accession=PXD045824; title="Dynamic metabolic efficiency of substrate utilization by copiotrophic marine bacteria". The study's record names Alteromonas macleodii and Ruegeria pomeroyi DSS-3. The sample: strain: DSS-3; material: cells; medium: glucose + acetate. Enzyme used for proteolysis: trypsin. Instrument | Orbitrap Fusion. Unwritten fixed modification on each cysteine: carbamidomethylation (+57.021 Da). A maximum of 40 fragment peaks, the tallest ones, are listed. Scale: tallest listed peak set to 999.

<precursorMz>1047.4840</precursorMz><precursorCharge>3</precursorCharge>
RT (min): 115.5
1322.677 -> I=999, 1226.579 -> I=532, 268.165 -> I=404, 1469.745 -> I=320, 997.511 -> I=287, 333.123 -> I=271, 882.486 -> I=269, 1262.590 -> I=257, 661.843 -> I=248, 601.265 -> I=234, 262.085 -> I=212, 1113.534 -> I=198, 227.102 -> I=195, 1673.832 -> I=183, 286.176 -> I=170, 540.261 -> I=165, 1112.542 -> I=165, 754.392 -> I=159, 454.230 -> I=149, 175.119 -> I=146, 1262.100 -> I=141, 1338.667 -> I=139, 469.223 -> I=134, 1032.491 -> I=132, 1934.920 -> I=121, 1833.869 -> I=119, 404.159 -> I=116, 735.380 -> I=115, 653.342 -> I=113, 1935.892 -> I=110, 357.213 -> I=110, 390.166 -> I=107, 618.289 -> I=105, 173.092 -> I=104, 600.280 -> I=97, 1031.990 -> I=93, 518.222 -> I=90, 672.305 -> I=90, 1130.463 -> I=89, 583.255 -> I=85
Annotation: y1 (175.119); y3 (469.223); y4 (540.261); y5 (653.342); y6 (754.392); y7 (882.486); y8 (997.511); y9 (1112.542); y11 (1322.677); y11^2 (661.843); y12 (1469.745); y12^2 (735.380); y14 (1673.832); y15 (1833.869); y16 (1934.920); y18^2 (1031.990); y21^2 (1226.579); b2 (173.092); b3 (286.176); b4 (357.213); b6 (618.289); b3-H2O (268.165); b5-NH3 (454.230); b6-H2O (600.280); b6-NH3 (601.265); b7-NH3 (672.305); internal PE (227.102); internal NM[Oxidation] (262.085); internal ANM[Oxidation] (333.123); internal PEY (390.166); internal ANM[Oxidation]A (404.159); internal PEYGA (518.222); y18^2 isotope (1032.491)
ID: ATIANM[Oxidation]APEYGATCGFFPIDDKTLAYMR
Probability: 0.99
Chemical formula: C139H210N34O43S3 | Theoretical neutral mass: 3139.4453 Da | Precursor error: -4.8 ppm | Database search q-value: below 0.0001 | Protein: Aconitate hydratase (acnA, Q5LR20) | Residues: 308-335 | Protein's organism: Ruegeria pomeroyi | Neutral mass: 3139.430 Da